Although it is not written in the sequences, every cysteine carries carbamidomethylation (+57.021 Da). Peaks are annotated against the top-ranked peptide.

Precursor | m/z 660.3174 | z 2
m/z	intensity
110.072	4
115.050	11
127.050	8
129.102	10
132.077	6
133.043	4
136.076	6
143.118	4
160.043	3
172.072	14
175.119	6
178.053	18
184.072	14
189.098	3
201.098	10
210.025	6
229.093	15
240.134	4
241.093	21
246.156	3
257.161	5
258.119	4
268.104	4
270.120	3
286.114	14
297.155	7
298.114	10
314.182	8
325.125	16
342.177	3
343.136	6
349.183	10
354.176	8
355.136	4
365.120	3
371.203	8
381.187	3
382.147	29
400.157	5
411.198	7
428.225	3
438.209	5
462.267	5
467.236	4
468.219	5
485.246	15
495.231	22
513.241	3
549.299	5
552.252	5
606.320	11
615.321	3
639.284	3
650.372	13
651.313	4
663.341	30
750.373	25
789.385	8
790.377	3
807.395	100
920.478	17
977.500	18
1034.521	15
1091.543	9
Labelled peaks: {"175.119": "y1", "920.478": "y7", "977.500": "y8", "1034.521": "y9", "1091.543": "y10", "115.050": "b2", "172.072": "b3", "229.093": "b4", "286.114": "b5", "343.136": "b6", "400.157": "b7", "268.104": "b5-H2O", "325.125": "b6-H2O", "382.147": "b7-H2O", "201.098": "a4", "258.119": "a5", "651.313": "p-H2O++"}
Top hit: GGGGGGGGFRNDRR (prob. 0.99)
Formula: C51H82N24O18; Cleavages seen: 7 of 13

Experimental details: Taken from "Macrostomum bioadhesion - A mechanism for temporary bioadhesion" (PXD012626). Origin (species): Macrostomum lignano. The sample: strain: DV1; material: adhesive footprints. Enzyme used for proteolysis: trypsin. Mass spectrometer: Q Exactive. Fragmentation method: HCD.